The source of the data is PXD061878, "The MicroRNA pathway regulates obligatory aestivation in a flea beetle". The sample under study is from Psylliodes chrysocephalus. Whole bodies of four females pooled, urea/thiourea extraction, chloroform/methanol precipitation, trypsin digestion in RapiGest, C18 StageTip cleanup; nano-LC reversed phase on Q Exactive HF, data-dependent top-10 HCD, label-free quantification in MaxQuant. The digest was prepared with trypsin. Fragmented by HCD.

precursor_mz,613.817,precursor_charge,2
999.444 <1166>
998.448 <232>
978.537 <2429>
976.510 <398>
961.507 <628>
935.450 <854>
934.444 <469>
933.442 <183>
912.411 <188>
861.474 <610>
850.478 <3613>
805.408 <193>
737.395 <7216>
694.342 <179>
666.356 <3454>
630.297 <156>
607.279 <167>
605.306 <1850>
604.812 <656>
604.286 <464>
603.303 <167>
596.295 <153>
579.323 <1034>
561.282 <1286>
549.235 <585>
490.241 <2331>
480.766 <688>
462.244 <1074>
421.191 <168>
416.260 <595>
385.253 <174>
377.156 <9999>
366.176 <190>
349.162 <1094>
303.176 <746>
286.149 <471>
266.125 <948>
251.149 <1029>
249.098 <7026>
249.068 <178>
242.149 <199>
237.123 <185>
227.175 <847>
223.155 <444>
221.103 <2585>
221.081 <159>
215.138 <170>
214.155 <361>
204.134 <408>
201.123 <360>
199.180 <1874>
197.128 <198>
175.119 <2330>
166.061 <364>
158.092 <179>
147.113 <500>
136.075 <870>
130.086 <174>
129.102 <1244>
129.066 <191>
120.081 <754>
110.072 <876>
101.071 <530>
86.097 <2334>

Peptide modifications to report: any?
Yep: cyclisation to pyroglutamate on the N-terminus.

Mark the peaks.
* 175.119 = y1+ +R
* 303.176 = y2+ +Q
* 416.260 = y3+ +I
* 579.323 = y4+ +Y
* 666.356 = y5+ +S
* 737.395 = y6+ +A
* 850.478 = y7+ +I
* 978.537 = y8+ +Q
* 249.098 = b2+ +[Gln->pyro-Glu]-QH
* 377.156 = b3+ +Q
* 490.241 = b4+ +I
* 561.282 = b5+ +A
* 158.092 = y1-NH3+
* 286.149 = y2-NH3+
* 961.507 = y8-NH3+
* 480.766 = y8-H2O++
* 630.297 = b6-H2O+
* 221.103 = a2+
* 349.162 = a3+
* 462.244 = a4+
* 604.812 = precursor-H2O++
* 605.306 = precursor-NH3++
* 214.155 = QI-CO internal
* 242.149 = QI internal
* 266.125 = HQ internal
* 86.097 = imm(L/I)
* 101.071 = imm(Q)
* 110.072 = imm(H)
* 136.075 = imm(Y)

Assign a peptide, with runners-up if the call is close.
- [Gln->pyro-Glu]-QHQIASYIQR	0.99

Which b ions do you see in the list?
b2, b3, b4 and b5.

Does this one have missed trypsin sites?
No missed sites.

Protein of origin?
Ankyrin repeat protein (PSYICH_LOCUS1982, A0A9P0CG26), residues 295 to 304.